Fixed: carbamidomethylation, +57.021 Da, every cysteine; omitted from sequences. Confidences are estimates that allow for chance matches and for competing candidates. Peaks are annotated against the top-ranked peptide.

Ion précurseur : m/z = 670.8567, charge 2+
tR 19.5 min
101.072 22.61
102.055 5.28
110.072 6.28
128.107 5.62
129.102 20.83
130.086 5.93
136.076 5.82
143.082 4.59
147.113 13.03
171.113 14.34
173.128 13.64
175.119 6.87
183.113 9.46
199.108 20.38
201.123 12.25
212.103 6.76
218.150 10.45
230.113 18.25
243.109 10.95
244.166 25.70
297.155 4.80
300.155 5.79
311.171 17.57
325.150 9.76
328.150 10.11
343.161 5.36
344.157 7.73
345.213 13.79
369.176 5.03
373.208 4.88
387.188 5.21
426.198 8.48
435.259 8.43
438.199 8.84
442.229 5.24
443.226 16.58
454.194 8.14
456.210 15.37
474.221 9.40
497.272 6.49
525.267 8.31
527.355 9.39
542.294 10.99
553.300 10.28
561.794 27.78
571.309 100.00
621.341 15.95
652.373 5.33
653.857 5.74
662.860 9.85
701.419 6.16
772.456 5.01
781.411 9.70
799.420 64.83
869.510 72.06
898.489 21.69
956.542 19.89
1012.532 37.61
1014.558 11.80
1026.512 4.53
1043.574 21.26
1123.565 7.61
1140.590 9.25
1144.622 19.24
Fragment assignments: [(147.113, "y1 +K"), (244.166, "y2 +P"), (345.213, "y3 +T"), (571.309, "y5 +PE"), (799.420, "y7 +EV"), (898.489, "y8 +V"), (1012.532, "y9 +N"), (1140.590, "y10 +Q"), (201.123, "b2 +VT"), (443.226, "b4 +QN"), (542.294, "b5 +V"), (129.102, "y1-H2O"), (130.086, "y1-NH3"), (553.300, "y5-H2O"), (652.373, "y6-H2O"), (781.411, "y7-H2O"), (1123.565, "y10-NH3"), (561.794, "y10-H2O 2+"), (183.113, "b2-H2O"), (311.171, "b3-H2O"), (426.198, "b4-NH3"), (525.267, "b5-NH3"), (173.128, "a2"), (171.113, "TP-CO internal"), (199.108, "TP internal"), (212.103, "TQ-H2O internal"), (230.113, "TQ internal"), (243.109, "QN internal"), (325.150, "NVE-H2O internal"), (328.150, "PET internal"), (343.161, "NVE internal"), (344.157, "TQN internal"), (442.229, "NVEV internal"), (101.072, "immonium Q"), (102.055, "immonium E")]
Suggested sequence: VTQNVEVPETPK
Confidence: near certain
Chemical formula: C58H97N15O21 | Explained intensity: 65% | Protein: Melanoma-associated antigen D2 (MAGED2, Q9UNF1) | Location: 33-44 | Taxon: Homo sapiens

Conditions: The analysed material came from Homo sapiens. Recorded for this sample: strain: HEK293T; material: cells; treatment: MAGED2 wild type bait; genotype: MAGED2 wild type. The peptide ions were fragmented by HCD.